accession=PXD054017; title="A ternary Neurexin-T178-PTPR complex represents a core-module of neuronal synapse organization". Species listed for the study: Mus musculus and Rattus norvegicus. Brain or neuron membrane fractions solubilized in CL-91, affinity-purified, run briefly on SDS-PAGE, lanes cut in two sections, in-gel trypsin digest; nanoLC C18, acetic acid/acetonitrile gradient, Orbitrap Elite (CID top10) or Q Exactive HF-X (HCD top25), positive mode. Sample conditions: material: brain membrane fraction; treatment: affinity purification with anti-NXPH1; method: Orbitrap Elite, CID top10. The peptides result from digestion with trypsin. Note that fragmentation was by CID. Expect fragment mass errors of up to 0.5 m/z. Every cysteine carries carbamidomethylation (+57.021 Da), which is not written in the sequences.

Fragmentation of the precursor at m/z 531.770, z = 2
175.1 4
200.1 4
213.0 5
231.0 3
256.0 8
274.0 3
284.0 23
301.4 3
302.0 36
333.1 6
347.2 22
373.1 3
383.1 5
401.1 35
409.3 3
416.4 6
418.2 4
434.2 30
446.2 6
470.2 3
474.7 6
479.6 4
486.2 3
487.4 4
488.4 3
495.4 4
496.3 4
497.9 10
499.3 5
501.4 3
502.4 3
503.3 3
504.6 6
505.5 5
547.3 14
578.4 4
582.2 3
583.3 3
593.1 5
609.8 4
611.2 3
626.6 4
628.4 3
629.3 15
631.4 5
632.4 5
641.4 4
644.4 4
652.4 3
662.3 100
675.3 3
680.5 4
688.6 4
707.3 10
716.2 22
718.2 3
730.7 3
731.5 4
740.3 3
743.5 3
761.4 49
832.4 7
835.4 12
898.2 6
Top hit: (+27.99)-DSAVDLSSLK
Posterior probability: 0.80
Not ruled out: DS(+27.99)AVDLSSLK [0.10]; something else [0.10]
These differ only in where the modification sits.
Precursor neutral mass: 1061.525 Da
Interpreted peaks under the best match:
| m/z | ion |
|---|---|
| 213.0 | b2-H2O |
| 231.0 | b2 |
| 284.0 | b3-H2O |
| 302.0 | b3 |
| 347.2 | y3 |
| 373.1 | a4 |
| 383.1 | b4-H2O |
| 401.1 | b4 |
| 434.2 | y4 |
| 547.3 | y5 |
| 611.2 | b6-H2O |
| 629.3 | b6 |
| 644.4 | y6-H2O |
| 662.3 | y6 |
| 716.2 | b7 |
| 743.5 | y7-H2O |
| 761.4 | y7 |
| 832.4 | y8 |